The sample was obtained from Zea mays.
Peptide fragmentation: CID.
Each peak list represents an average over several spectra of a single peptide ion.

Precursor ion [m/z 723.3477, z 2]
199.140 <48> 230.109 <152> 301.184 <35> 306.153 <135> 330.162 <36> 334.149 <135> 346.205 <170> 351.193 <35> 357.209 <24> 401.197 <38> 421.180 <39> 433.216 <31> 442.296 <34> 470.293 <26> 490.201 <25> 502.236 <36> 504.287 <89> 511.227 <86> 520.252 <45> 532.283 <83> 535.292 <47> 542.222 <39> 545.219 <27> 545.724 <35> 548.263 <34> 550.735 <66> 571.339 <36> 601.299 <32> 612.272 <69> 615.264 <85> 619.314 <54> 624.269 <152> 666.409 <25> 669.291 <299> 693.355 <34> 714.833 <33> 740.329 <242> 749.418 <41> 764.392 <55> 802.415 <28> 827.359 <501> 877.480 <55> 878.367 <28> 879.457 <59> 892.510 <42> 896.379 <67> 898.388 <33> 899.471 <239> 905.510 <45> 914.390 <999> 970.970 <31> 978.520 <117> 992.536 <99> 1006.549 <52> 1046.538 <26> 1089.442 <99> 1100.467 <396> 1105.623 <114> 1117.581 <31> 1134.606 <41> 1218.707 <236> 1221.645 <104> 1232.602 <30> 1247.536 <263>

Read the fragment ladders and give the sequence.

The neutral mass calculated from the precursor m/z 723.3477 and charge 2+ is 1444.681 Da.

y ions in order from the C-terminus, measured from water plus a proton (19.018):
y 351.193: +332.175 = a gap that this step does not resolve
y 511.227: +160.034 = a gap that could be C + G
y 612.272: +101.045 = T
y 669.291: +57.019 = G
y 740.329: +71.038 = A
y 827.359: +87.030 = S
y 914.390: +87.031 = S
y 1100.467: +186.077 = W
y 1247.536: +147.069 = F
MH+ - last y ion: 198.15 = perhaps V + V

b series, reading in from the N-terminus, initial value a proton (1.007):
b2 199.140: +198.133 = perhaps V + V
b3 346.205: +147.065 = F
b4 532.283: +186.078 = W
b5 619.314: +87.031 = S

These singly charged ions give only part of the sequence: [198.133]FWSSAGT[160.034][332.175].

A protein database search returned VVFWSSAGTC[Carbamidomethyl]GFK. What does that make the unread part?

198.133 = VV (calculated 198.137)
160.034 = C[Carbamidomethyl] (calculated 160.031)
332.175 = GFK (calculated 332.185)
Total: 1444.681 Da calculated, 1444.681 Da from the precursor.

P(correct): 0.99
Matched peaks: 914.39 y9 | 827.36 y8 | 1100.47 y10 | 669.29 y6 | 1247.54 y11 | 740.33 y7 | 346.21 b3 | 624.27 y11(2+) | 230.11 int(AGT) | 306.15 int(FW-CO) | 334.15 int(FW) | 504.29 a4 | 511.23 y4 | 615.26 y11-H2O(2+) | 532.28 b4 | 612.27 y5 | 896.38 y9-H2O | 550.74 y10(2+) | 619.31 b5 | 199.14 b2 | 520.25 int(VFWS) | 421.18 int(FWS) | 542.22 y10-NH3(2+) | 351.19 y3 | 601.30 b5-H2O | 433.22 int(VFW)